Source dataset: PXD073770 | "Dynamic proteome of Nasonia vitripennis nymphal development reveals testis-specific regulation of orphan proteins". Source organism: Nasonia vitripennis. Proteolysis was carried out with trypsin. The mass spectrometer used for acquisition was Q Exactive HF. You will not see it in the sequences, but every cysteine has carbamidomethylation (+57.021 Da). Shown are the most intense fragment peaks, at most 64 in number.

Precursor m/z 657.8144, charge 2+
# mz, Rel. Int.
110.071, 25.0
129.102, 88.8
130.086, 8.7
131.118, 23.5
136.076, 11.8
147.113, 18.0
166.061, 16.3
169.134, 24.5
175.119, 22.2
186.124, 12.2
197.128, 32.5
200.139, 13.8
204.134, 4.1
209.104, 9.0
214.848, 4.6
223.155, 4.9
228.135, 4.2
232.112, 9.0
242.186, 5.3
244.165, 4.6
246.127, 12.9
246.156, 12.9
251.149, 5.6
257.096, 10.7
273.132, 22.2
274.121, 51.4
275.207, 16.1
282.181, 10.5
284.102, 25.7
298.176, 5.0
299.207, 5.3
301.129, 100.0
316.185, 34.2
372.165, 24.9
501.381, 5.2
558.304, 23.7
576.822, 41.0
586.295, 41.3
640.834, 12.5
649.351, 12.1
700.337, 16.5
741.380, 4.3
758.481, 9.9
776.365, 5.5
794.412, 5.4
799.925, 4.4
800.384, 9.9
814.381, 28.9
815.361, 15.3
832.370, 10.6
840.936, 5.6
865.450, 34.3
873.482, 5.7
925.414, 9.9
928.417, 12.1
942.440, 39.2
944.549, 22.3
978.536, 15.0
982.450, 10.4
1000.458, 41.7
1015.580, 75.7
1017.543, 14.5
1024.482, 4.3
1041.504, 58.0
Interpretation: LCVQNNPNEAR [almost certain, 99%]
Theoretical neutral mass: 1313.6146 Da; Explained intensity: 23%; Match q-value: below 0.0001; Protein's organism: Nasonia vitripennis
Labelled peaks:
m/z 175.119: y1
m/z 246.156: y2
m/z 586.295: y5
m/z 700.337: y6
m/z 814.381: y7
m/z 942.440: y8
m/z 1041.504: y9
m/z 274.121: b2
m/z 925.414: y8-NH3
m/z 1024.482: y9-NH3
m/z 246.127: a2